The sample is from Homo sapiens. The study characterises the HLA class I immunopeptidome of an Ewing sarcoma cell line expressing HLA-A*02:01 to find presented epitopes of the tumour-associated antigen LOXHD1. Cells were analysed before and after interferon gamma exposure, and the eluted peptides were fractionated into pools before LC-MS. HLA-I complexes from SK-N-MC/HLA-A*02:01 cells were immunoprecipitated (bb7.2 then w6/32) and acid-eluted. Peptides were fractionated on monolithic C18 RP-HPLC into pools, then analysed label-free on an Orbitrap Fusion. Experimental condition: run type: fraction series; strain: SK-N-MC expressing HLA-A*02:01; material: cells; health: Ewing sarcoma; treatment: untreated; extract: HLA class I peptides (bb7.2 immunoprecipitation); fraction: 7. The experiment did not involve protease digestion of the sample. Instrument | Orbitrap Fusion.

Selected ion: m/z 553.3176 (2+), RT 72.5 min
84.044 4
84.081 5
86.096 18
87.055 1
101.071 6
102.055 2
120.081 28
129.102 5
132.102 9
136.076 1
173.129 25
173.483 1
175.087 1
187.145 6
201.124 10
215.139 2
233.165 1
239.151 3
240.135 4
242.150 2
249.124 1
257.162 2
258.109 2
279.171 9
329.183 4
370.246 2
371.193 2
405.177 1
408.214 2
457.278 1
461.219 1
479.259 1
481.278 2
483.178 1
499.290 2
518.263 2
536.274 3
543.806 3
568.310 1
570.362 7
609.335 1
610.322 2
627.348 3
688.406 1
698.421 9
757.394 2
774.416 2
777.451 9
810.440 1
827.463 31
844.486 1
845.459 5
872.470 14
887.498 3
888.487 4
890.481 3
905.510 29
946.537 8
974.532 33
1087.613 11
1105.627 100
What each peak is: {"imm(E-H2O)": 84.044, "imm(K-NH3)": 84.081, "imm(L/I)": 86.096, "imm(Q)": 101.071, "imm(E)": 102.055, "imm(F)": 120.081, "y1": 132.102, "a2": 173.129, "b2": 201.124, "int. LQ": 242.150, "int. QK": 257.162, "int. QE": 258.109, "y2": 279.171, "b3": 329.183, "int. LQK": 370.246, "int. IQE": 371.193, "int. QEF": 405.177, "y3": 408.214, "b4": 457.278, "b8-NH3 2+": 479.259, "int. KIQE": 499.290, "y4-H2O": 518.263, "y4": 536.274, "b5": 570.362, "b6": 698.421, "y6": 777.451, "b7-NH3": 810.440, "b7": 827.463, "y7-H2O": 887.498, "y7-NH3": 888.487, "y7": 905.510, "a8": 946.537, "b8": 974.532, "p": 1105.627}
Ranked matches:
1. SLQKIQEFL [very strong]
Modified residues: none | Molecular formula: C51H84N12O15 | Share of listed intensity explained: 82% | Cleavages seen: 7 of 8 | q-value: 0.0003 | From protein: Nesprin-1 (SYNE1, Q8NF91) | Position in protein: 3103-3111 | Species: Homo sapiens | Stretches of unproven order: S1-L2